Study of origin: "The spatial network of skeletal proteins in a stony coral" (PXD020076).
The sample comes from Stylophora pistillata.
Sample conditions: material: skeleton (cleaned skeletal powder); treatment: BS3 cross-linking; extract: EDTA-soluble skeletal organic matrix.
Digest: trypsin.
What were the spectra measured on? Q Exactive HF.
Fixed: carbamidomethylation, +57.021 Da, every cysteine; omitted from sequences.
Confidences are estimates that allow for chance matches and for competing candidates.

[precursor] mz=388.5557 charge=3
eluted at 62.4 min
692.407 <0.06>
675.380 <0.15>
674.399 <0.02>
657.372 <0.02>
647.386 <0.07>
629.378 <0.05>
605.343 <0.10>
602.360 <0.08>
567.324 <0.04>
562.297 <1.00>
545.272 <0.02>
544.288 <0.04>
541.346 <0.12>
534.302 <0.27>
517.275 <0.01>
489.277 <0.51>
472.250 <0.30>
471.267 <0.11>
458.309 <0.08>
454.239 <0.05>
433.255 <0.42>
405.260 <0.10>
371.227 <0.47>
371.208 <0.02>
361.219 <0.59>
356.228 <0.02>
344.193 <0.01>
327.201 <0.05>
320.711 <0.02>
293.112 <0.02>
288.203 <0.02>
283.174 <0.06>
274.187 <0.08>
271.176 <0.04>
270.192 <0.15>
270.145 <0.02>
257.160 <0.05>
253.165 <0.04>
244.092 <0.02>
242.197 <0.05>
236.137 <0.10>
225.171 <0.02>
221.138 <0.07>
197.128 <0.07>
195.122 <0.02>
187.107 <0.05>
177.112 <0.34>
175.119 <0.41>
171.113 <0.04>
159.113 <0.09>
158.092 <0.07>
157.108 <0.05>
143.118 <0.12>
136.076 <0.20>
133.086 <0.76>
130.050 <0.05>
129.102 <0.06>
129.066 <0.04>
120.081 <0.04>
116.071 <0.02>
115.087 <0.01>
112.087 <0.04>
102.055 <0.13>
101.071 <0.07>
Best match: RIYELQSVR
Match confidence: 90%
Next best: none in contention
PTMs: none; Monoisotopic mass: 1162.6459 Da; Precursor mass error: -0.5 ppm; Backbone bonds with an ion: 7 of 8; Neutral mass: 1162.645 Da
Ions assigned:
mz,ion
101.071,imm(Q)
102.055,imm(E)
112.087,imm(R-17)
136.076,imm(Y)
157.108,y1-18
158.092,y1-17
159.113,int(SV-28)
175.119,y1
187.107,int(SV)
236.137,y4-18(2+)
242.197,a2
253.165,b2-17
257.160,y2-17
270.192,b2
274.187,y2
293.112,int(YE)
344.193,y3-17
361.219,y3
405.260,a3
433.255,b3
471.267,y4-18
472.250,y4-17
489.277,y4
534.302,a4
544.288,b4-18
545.272,b4-17
562.297,b4
602.360,y5
647.386,a5
657.372,b5-18
675.380,b5